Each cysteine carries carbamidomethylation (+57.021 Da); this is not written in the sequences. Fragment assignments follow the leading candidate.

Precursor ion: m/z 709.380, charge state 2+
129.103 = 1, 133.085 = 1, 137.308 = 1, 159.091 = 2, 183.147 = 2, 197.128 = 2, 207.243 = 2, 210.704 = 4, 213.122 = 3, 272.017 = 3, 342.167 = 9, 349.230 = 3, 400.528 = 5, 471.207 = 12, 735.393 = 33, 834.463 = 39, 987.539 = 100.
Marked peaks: 735.39 is y7, 834.46 is y8 +V, 213.12 is b2 +(fo)-LA, 342.17 is b3 +E, 471.21 is b4 +E
Candidate sequences:
- (fo)-LAEELVSTATTVR 0.40

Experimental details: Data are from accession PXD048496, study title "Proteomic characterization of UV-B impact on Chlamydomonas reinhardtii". Organism(s): Chlamydomonas reinhardtii. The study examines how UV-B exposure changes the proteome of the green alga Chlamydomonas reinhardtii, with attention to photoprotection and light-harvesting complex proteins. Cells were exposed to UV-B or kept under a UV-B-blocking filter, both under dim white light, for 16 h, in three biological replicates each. Recorded for this sample: material: cells, membrane-enriched pellet; treatment: UV-B; time: 16 h; medium: High Salt Medium. Digestion enzyme: trypsin. Mass spectrometer: Q Exactive HF.